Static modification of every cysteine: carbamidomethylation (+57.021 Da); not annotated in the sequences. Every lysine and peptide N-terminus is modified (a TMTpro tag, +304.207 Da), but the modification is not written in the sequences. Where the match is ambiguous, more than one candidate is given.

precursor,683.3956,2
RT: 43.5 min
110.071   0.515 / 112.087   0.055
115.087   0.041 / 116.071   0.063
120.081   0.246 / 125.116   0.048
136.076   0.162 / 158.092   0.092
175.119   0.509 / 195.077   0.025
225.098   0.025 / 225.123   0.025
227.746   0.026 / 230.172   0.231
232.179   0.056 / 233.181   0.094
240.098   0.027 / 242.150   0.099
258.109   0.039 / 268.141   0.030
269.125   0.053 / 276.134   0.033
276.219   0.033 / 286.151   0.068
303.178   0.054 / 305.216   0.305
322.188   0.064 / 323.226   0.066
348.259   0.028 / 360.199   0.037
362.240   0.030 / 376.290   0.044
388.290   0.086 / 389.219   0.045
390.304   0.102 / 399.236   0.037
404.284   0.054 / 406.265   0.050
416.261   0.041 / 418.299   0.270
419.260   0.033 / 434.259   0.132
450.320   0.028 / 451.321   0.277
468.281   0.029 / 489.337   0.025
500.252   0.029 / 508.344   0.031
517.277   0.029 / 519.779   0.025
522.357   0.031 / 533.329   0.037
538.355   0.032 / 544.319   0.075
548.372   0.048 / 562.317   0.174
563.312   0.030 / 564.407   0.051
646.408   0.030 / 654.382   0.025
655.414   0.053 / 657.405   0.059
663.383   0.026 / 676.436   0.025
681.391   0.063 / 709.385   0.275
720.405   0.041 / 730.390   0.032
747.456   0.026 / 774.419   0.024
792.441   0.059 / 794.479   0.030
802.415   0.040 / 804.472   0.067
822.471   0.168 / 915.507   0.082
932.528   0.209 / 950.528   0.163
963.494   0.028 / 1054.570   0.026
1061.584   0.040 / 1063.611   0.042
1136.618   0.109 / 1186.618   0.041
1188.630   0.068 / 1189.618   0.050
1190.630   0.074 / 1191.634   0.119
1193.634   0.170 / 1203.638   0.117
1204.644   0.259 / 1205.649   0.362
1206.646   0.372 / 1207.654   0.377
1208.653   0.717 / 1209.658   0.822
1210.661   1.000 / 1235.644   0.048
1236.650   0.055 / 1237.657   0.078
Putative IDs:
1. EQFLQLQR (near certain, 99%)
Mods: only the fixed ones
Molecular formula: C55[13C]7H101N15[15N]2O17
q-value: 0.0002
Organism: Homo sapiens
Order not shown by the fragments: none
Identified fragments: y1 175.119, y2 303.178, y3 416.261, y4 544.319, y5 657.405, y6 804.472, y7 932.528, b1 434.259, b2 562.317, b3 709.385, b4 822.471, b5 950.528, b6 1063.611, y1-NH3 158.092, y2-NH3 286.151, y3-NH3 399.236, y7-NH3 915.507, a1 406.265, a3 681.391, a4 794.479, int(QFL) 389.219, int(QFLQ) 517.277, immonium R-NH3 112.087, immonium F 120.081, intact tag 305.216

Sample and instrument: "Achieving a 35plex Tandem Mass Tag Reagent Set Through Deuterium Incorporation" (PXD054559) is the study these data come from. organism=Homo sapiens. Sample details: material: cells. The digestion used trypsin. Method used for fragmentation: HCD.